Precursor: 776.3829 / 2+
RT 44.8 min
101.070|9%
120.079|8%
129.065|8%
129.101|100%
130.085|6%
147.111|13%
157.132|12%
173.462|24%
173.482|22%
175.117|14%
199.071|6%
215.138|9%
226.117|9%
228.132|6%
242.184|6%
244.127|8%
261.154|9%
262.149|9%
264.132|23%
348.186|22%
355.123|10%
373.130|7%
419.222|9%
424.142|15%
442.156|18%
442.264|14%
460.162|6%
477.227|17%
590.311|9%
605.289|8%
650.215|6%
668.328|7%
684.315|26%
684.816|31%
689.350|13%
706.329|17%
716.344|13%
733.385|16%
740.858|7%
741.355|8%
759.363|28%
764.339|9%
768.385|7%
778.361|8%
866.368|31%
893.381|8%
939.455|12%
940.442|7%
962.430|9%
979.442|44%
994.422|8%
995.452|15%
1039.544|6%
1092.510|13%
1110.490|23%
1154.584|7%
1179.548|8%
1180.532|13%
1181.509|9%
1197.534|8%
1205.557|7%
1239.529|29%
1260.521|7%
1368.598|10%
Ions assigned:
y1 +K 147.111
y2 +N 261.154
y3 +S 348.186
y4 +E 477.227
y5 +I 590.311
y8 +EEF 995.452
y9 +D 1110.490
y10 +E 1239.529
y11++ +K 684.315
y12++ +L 740.858
b4 442.264
y1-H2O 129.101
y1-NH3 130.085
y2-NH3 244.127
a2 157.132
imm F 120.079
y11++ iso1 684.816
y12++ iso1 741.355
Peptide: ALKEDEEFIESNK
Match confidence: secure, 99%
Elemental formula: C67H106N16O26; Theoretical neutral mass: 1550.7464 Da; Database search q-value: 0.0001; Measured neutral mass: 1550.751 Da

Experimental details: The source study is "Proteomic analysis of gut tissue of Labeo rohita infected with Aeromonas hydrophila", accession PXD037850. Origin (species): Labeo rohita. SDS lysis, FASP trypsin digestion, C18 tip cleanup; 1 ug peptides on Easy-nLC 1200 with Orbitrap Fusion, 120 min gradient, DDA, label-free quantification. The sample: material: intestine tissue; treatment: vehicle (PBS injection); time: 48 hours post infection. Enzyme: trypsin. Setup: Orbitrap Fusion, HCD.